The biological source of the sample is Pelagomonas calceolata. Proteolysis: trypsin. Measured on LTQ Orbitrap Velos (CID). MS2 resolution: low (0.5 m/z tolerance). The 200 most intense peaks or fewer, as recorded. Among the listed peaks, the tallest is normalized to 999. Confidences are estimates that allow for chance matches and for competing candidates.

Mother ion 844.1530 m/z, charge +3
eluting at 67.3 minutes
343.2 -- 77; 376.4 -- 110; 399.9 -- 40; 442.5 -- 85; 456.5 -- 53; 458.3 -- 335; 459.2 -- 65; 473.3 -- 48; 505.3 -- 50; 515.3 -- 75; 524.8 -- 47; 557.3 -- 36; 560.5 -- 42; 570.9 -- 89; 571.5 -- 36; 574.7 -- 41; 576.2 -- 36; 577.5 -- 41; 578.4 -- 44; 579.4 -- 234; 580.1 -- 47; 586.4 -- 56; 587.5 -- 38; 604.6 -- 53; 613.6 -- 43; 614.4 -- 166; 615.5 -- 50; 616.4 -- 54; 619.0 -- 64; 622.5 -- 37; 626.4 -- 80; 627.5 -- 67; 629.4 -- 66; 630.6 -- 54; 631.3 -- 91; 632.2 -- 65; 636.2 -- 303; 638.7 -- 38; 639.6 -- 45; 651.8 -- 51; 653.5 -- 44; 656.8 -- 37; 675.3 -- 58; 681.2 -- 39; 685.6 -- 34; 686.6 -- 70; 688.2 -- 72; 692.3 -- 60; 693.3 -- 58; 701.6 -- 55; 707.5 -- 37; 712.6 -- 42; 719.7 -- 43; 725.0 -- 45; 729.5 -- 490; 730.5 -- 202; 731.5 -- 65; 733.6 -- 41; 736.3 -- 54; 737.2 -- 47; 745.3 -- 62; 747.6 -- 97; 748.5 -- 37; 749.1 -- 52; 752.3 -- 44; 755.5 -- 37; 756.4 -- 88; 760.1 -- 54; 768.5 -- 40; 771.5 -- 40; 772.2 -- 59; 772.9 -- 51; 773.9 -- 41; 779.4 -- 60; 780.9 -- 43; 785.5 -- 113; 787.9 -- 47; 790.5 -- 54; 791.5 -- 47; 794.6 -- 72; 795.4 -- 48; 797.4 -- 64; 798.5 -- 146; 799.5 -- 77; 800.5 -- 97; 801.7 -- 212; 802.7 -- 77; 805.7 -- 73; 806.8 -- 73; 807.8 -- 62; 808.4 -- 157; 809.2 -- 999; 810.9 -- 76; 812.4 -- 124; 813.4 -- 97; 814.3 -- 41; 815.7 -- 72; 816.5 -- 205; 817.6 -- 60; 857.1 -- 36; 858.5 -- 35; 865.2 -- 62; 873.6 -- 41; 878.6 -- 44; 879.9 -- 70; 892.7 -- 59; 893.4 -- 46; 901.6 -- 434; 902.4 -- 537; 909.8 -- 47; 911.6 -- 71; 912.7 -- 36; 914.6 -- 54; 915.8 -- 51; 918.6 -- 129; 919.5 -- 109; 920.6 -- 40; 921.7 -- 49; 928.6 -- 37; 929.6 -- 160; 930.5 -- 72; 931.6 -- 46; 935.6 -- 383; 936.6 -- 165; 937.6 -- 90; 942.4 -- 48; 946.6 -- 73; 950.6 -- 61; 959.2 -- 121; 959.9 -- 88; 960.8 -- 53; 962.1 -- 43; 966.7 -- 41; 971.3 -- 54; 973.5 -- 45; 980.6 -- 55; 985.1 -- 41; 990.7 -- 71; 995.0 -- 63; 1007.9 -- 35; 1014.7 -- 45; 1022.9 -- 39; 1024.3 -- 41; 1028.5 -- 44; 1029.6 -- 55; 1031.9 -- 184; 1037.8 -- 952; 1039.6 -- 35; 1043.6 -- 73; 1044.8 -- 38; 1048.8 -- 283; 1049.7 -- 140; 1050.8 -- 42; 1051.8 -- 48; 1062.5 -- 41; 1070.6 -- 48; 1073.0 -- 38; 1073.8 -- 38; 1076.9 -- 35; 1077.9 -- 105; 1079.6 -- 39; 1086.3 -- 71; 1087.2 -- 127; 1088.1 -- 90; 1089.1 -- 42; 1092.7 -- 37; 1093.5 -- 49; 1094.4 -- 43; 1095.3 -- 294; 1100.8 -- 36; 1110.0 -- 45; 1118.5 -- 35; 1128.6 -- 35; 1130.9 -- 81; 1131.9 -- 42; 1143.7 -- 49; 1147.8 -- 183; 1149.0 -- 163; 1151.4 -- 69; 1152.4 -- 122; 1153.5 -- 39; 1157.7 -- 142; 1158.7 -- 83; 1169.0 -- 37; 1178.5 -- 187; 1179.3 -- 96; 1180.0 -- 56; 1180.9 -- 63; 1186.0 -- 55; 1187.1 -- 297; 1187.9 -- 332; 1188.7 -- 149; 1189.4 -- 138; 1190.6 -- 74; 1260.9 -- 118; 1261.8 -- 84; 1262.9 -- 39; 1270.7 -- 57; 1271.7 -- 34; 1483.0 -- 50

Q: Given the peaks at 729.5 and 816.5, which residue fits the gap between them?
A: Gap: 87.0 | Match: serine (S) | Residue mass: 87.0

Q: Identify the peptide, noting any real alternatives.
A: [+229.1629]-IDGVDSLNNILVIGMTNRK[+229.1629] - 0.99

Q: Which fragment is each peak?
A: 376.4 [y1] | 458.3 [b2] | 459.2 [b2 iso1] | 579.4 [b9++] | 614.4 [b4] | 615.5 [b4 iso1] | 631.3 [y9++] | 636.2 [b10++] | 729.5 [b5] | 747.6 [y4] | 748.5 [y4 iso1] | 798.5 [b6-H2O or b13++] | 801.7 [y12++] | 816.5 [b6] | 817.6 [b6 iso1] | 878.6 [y5] | 901.6 [y14++] | 918.6 [y6-NH3] | 929.6 [b7] | 930.5 [b7 iso1] | 935.6 [y6] | 936.6 [y6 iso1] | 959.2 [y15++] | 1043.6 [b8] | 1044.8 [b8 iso1] | 1048.8 [y7] | 1049.7 [y7 iso1] | 1147.8 [y8] | 1157.7 [b9] | 1158.7 [b9 iso1] | 1260.9 [y9] | 1261.8 [y9 iso1] | 1270.7 [b10] | 1271.7 [b10 iso1] | 1483.0 [b12]

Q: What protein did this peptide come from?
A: Vesicle-fusing ATPase (PECAL_1P20210, A0A8J2WU44), residues 367 to 385 (other genes whose proteins hold it: 1).